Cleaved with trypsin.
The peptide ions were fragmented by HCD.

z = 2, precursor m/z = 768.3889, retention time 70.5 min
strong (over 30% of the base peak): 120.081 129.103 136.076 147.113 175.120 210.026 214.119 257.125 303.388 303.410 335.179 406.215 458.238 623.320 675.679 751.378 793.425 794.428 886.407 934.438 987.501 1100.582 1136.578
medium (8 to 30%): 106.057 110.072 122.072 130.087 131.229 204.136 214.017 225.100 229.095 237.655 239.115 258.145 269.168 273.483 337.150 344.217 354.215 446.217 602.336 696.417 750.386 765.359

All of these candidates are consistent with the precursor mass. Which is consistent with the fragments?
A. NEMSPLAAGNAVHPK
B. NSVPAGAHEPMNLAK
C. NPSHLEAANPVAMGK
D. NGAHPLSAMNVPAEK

NPSHLEAANPVAMGK, labeled C. The number of matched b and y ions is 2 for A, 1 for B, 8 for C and 1 for D.

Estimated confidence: 0.99
Identified fragments:
147.113  y1
204.136  y2
335.179  y3
406.215  y4
602.336  y6
987.501  y10
1100.582  y11
934.438  b9
129.103  y1-H2O
130.087  y1-NH3
110.072  immonium H